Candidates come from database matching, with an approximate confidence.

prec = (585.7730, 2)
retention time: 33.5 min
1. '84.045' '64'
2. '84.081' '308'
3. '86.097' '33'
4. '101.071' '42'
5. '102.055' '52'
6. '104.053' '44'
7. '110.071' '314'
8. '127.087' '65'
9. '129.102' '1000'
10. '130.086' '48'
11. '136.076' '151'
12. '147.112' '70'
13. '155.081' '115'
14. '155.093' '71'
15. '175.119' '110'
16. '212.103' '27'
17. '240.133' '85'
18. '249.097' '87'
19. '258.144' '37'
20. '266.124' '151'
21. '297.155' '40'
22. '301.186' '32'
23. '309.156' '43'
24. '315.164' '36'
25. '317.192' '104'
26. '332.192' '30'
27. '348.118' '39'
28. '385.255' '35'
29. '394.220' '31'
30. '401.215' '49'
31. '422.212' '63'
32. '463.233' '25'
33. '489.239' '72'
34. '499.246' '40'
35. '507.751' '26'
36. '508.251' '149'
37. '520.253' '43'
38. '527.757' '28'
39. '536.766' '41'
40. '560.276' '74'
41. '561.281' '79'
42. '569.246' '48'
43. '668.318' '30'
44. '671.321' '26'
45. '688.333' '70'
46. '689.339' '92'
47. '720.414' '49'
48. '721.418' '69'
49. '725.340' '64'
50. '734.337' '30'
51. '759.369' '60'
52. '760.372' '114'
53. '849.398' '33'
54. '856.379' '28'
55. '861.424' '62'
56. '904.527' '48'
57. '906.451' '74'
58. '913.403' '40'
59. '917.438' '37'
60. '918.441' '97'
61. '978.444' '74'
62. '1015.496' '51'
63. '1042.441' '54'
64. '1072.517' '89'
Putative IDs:
#1 KEGFSESSGSR [strong]
Formula: C47H75N15O20
Backbone bonds with an ion: 4 of 10
Taxon: Mus musculus
Ions assigned:
y1+: 175.119
y8+: 856.379
y9+: 913.403
y10+: 1042.441
b2+: 258.144
b3+: 315.164
b2-H2O+: 240.133
b3-H2O+: 297.155
imm(E-H2O): 84.045
imm(K-NH3): 84.081
imm(E): 102.055

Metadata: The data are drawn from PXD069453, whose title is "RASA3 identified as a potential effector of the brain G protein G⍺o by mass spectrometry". The sample originates from Mus musculus. Experimental condition: material: whole brain lysate immunoprecipitate; treatment: anti-Gαo IP, GTPγS; dose: 100 µM nucleotide; extract: gel plug in-gel tryptic digest. The protein sample was treated with trypsin for digestion. Instrument for these spectra: Q Exactive Plus.